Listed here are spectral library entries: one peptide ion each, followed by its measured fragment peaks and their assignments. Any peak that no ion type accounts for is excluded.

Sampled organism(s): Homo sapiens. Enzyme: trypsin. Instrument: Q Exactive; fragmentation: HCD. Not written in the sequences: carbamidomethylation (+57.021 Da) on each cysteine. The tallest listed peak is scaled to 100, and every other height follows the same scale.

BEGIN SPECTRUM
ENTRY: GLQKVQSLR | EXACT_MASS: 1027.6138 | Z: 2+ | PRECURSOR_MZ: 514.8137
m/z & Abundance & Ion \\
112.088 & 14 & imm R-NH3 \\
143.118 & 81 & a2 \\
158.093 & 24 & y1-NH3 \\
171.113 & 30 & b2 \\
175.119 & 100 & y1 \\
288.203 & 15 & y2 \\
299.173 & 7 & b3 \\
357.228 & 5 & y3-H2O \\
375.236 & 18 & y3 \\
420.756 & 15 & y7-H2O++ \\
421.248 & 12 & y7-NH3++ \\
503.294 & 35 & y4 \\
508.324 & 8 & b5-H2O \\
602.361 & 49 & y5 \\
730.452 & 26 & y6 \\
858.514 & 8 & y7 \\
END SPECTRUM
ID confidence: 99%

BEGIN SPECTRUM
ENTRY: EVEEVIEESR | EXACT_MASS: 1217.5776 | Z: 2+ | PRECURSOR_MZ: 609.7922
m/z & Abundance & Ion \\
112.087 & 15 & imm R-NH3 \\
158.092 & 17 & y1-NH3 \\
175.120 & 100 & y1 \\
201.124 & 64 & a2 \\
211.108 & 21 & b2-H2O \\
229.119 & 11 & b2 \\
245.124 & 8 & y2-NH3 \\
262.152 & 47 & y2 \\
308.163 & 14 & y5-H2O++ \\
340.150 & 17 & b3-H2O \\
391.195 & 16 & y3 \\
469.195 & 11 & b4-H2O \\
520.238 & 26 & y4 \\
633.322 & 43 & y5 \\
732.392 & 17 & y6 \\
990.471 & 9 & y8 \\
END SPECTRUM
ID confidence: 99%